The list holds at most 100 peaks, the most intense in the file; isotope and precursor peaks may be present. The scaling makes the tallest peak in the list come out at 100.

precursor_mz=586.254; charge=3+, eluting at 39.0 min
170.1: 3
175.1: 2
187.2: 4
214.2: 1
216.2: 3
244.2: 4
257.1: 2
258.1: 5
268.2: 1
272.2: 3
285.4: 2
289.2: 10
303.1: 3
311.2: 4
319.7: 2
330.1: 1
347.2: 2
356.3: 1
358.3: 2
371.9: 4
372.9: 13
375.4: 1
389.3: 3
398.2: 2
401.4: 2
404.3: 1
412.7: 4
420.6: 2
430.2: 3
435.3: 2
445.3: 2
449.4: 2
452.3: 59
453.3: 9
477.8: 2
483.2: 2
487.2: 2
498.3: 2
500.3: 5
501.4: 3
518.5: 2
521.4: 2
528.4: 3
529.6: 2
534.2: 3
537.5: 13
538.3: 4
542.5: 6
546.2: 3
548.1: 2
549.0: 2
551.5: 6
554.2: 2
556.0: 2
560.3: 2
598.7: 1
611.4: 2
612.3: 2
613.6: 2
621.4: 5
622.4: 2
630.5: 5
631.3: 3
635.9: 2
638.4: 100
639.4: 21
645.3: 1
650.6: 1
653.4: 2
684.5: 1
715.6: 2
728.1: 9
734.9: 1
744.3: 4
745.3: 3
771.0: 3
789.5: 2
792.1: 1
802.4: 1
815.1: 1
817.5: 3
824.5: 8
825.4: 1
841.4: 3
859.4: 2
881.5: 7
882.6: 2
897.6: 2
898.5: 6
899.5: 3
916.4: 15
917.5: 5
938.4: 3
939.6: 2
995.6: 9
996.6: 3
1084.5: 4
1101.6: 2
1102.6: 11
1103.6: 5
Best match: QC(pam)SKEDGGGWWYNR [high]
Share of listed intensity explained: 63%
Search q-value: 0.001
Neutral mass: 1755.740 Da
Order taken from the database: Q1-C2, S3-K4, E5-D6, N13-R14
Interpreted peaks: 272.2 [y2-NH3] | 289.2 [y2] | 303.1 [b2] | 372.9 [b6-H2O++] | 435.3 [y3-NH3] | 452.3 [y3] | 453.3 [y3 M+1] | 500.3 [b4-H2O] | 518.5 [b4] | 621.4 [y4-NH3] | 622.4 [y4-NH3 M+1] | 638.4 [y4] | 639.4 [y4 M+1] | 728.1 [y12++] | 744.3 [b6-H2O] | 824.5 [y5] | 825.4 [y5 M+1] | 859.4 [b8-NH3] | 881.5 [y6] | 882.6 [y6 M+1] | 916.4 [b9-NH3] | 917.5 [b9-NH3 M+1] | 938.4 [y7] | 939.6 [y7 M+1] | 995.6 [y8] | 996.6 [y8 M+1] | 1102.6 [b10-NH3] | 1103.6 [b10-NH3 M+1]

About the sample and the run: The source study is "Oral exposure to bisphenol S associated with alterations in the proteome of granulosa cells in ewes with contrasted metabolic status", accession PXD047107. Source species: Ovis aries. Sample conditions: strain: Ile-de-France; material: granulosa cells from preovulatory follicles; fraction: gel band 1. The digestion used trypsin. The instrument used was LTQ Orbitrap Velos. Fragment tolerance: 0.5 m/z.